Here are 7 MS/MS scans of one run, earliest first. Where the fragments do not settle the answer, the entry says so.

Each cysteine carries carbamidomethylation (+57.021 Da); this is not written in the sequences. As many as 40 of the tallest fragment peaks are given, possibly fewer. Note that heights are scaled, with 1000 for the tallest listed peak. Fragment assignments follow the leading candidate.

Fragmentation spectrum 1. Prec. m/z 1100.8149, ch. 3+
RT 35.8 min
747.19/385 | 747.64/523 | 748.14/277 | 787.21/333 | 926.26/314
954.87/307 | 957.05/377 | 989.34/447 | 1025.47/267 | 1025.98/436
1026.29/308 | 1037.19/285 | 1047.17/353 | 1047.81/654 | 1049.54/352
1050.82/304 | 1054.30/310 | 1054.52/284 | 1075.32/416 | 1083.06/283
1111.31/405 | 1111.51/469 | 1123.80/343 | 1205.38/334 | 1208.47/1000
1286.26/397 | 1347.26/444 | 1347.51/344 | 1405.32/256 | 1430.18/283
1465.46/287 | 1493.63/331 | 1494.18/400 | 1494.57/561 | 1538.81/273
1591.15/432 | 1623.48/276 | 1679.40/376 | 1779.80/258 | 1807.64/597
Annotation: 787.21 (y8); 989.34 (b22 2+); 1025.98 (y33 3+); 1047.17 (y22 2+); 1049.54 (y34 3+); 1054.30 (y11); 1111.51 (y12); 1123.80 (b25 2+); 1208.47 (b14); 1493.63 (y16); 1679.40 (b19); 1807.64 (b20)
Best hit: GPAGP[Oxidation]P[Oxidation]GGP[Oxidation]GDKGDP[Oxidation]GEDGQP[Oxidation]GPDGPP[Oxidation]GPAGTTGQR
ID confidence: 20%
Other possibilities: GP[Oxidation]AGPP[Oxidation]GGP[Oxidation]GDKGDP[Oxidation]GEDGQP[Oxidation]GPDGPP[Oxidation]GPAGTTGQR, 20%
The site of the modification is ambiguous.

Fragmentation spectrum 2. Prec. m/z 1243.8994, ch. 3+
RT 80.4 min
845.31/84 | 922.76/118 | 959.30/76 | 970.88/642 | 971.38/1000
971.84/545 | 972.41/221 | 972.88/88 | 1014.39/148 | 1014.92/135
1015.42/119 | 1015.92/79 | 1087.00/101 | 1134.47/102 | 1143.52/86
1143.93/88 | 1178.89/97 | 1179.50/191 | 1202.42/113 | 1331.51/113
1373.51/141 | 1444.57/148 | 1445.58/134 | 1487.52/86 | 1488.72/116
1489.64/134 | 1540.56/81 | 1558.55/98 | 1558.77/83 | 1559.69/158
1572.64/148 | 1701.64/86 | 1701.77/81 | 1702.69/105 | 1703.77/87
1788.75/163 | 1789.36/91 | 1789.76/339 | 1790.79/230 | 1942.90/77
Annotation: 845.31 (y15 2+); 922.76 (y17 2+); 959.30 (y8); 971.38 (y18 2+); 1014.39 (y19 2+); 1134.47 (y21-NH3 2+ or y21-H2O 2+); 1143.52 (y21 2+); 1178.89 (y22 2+); 1202.42 (y10); 1331.51 (y11); 1373.51 (b11); 1444.57 (b12); 1445.58 (b12 isotope); 1487.52 (y13); 1540.56 (y14-H2O or y28-H2O 2+); 1558.55 (y14); 1572.64 (b13); 1701.64 (b14); 1788.75 (b15)
Best hit: WEDTVEKDQELAQESPPGMAGVENEDEAELNLR selected as M+1
ID confidence: 70%

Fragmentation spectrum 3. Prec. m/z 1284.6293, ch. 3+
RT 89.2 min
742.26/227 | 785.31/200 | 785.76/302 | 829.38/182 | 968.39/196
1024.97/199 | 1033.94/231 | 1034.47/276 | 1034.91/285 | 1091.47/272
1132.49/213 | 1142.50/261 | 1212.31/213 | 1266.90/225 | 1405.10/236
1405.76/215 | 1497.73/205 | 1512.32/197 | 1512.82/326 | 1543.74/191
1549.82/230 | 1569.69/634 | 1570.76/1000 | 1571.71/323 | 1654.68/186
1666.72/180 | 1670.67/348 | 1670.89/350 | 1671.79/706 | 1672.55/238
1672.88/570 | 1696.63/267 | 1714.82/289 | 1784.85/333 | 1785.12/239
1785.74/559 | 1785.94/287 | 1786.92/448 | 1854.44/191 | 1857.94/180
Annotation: 785.31 (y7-NH3); 785.76 (y14 2+); 829.38 (b8); 1034.91 (y18 2+); 1091.47 (b20 2+); 1132.49 (b21-H2O 2+); 1405.10 (y25 2+); 1512.32 (y27 2+); 1570.76 (y14); 1571.71 (y14 isotope); 1654.68 (y15-NH3); 1671.79 (y15); 1784.85 (b17); 1857.94 (y16)
Best hit: SAGQENLETLKSPETQAPLWTPEEIN[Deamidated]QGAMNPLEK
ID confidence: 20%
Other possibilities: SAGQENLETLKSPETQAPLWTPEEINQGAMN[Deamidated]PLEK, 20%; SAGQENLETLKSPETQ[Deamidated]APLWTPEEINQGAMNPLEK, 10%; SAGQENLETLKSPETQAPLWTPEEINQ[Deamidated]GAMNPLEK, 5%
The site of the modification is ambiguous.

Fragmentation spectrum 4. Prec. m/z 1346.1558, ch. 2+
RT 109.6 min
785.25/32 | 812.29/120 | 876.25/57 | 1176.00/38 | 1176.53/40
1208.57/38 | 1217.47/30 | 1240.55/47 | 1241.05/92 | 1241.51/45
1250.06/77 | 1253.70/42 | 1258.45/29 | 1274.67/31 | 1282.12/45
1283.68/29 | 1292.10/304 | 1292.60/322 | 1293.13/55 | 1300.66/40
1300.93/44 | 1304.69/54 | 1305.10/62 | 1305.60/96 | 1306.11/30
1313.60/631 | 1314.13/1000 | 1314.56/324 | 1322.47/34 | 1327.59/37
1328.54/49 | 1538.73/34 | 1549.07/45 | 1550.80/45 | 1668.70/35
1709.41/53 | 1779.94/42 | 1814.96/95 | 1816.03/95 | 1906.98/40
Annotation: 785.25 (y6); 1240.55 (b10); 1253.70 (y10); 1322.47 (b11-NH3); 1538.73 (y13); 1814.96 (y15); 1816.03 (y15 isotope); 1906.98 (b16)
Best hit: R[Deamidated]M[Oxidation]PCAEDYLSVVLNQLCVLHEK
ID confidence: 20%
Other possibilities: R[Deamidated]MP[Oxidation]CAEDYLSVVLNQLCVLHEK, 10%; RM[Oxidation]PCAEDYLSVVLNQLCVLHEK selected as M+1, 10%

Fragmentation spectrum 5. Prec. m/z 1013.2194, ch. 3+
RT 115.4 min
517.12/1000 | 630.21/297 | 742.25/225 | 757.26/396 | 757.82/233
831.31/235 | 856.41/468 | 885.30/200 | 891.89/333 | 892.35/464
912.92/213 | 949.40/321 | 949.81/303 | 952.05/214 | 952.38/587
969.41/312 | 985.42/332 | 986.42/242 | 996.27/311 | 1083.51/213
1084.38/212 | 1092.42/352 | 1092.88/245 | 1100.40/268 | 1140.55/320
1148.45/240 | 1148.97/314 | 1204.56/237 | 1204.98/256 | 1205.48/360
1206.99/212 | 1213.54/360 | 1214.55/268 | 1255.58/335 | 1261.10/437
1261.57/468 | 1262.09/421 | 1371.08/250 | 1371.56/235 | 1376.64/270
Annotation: 517.12 (y5); 630.21 (y6); 742.25 (b7); 757.26 (y13 2+); 831.31 (b16 2+); 856.41 (y8); 885.30 (y24 3+); 892.35 (y16 2+); 912.92 (b17 2+); 949.40 (y17 2+); 952.05 (y26 3+); 969.41 (b18 2+); 985.42 (y9); 986.42 (y9 isotope); 1092.42 (y20 2+); 1100.40 (y10); 1140.55 (b11); 1148.97 (y21 2+); 1204.98 (b22 2+); 1213.54 (y11); 1214.55 (y11 isotope); 1255.58 (b12); 1261.57 (b23 2+); 1371.08 (y25 2+); 1376.64 (y12)
Best hit: AIISNKDILATN[Deamidated]GVIHYIDELLIPDSAK
ID confidence: 98%
Share of listed intensity explained: 65% | From protein: Transforming growth factor-beta-induced protein ig-h3 (TGFBI, Q15582) | Residues whose order the peaks leave open: A1-I2, N5-D7, L9-T11, G13-I15, P24-K28

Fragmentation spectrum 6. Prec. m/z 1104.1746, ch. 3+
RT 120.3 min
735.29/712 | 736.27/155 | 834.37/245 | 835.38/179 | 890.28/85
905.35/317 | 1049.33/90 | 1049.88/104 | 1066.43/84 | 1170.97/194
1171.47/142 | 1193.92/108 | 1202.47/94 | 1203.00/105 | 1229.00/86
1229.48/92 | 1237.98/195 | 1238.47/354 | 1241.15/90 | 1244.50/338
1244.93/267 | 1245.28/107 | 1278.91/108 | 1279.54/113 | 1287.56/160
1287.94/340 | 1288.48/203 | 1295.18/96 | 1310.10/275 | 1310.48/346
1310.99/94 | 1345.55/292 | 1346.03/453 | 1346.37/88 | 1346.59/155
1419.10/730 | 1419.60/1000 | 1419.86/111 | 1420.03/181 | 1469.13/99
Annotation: 890.28 (y7); 1049.88 (y17 2+); 1066.43 (b10-H2O); 1171.47 (y19 2+); 1244.93 (y20 2+); 1310.48 (y21 2+); 1346.03 (y22 2+); 1419.60 (y23 2+); 1469.13 (y24 2+)
Best hit: ATSNVFAMFDQSQ[Deamidated]IQEFKEAFNMIDQNR
ID confidence: 20%
Other possibilities: ATSNVFAMFDQ[Deamidated]SQIQEFKEAFNMIDQNR, 15%; ATSNVFAMFDQSQIQ[Deamidated]EFKEAFNMIDQNR, 15%; ATSN[Deamidated]VFAMFDQSQIQEFKEAFNMIDQNR, 15%
The site of the modification is ambiguous.

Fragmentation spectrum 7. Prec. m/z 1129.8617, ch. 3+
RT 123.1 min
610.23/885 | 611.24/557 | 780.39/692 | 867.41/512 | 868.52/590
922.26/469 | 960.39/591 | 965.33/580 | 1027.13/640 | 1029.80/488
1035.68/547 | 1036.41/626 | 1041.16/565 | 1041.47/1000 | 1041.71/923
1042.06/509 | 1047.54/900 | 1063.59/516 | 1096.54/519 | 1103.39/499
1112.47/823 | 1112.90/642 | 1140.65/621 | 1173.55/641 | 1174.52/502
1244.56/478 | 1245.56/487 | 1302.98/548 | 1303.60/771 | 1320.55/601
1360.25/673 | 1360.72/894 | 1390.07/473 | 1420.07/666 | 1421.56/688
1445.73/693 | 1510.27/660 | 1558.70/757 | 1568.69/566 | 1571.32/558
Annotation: 610.23 (y5); 780.39 (y7); 867.41 (y8); 965.33 (y18 2+); 1096.54 (y30 3+); 1103.39 (y20 2+); 1140.65 (y11); 1302.98 (y24 2+); 1390.07 (b26 2+); 1420.07 (y26 2+)
Best hit: TFPGFFSPMLGEFVSETESR[Deamidated]GSESGIFTNTK
ID confidence: 30%

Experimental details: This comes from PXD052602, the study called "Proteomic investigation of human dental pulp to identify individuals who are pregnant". The sample was obtained from Homo sapiens. Sample details: material: dental pulp. The digesting enzyme was trypsin. Data were collected with CID fragmentation on LTQ Orbitrap Elite. Fragments were measured at unit resolution, so match them within 0.5 m/z.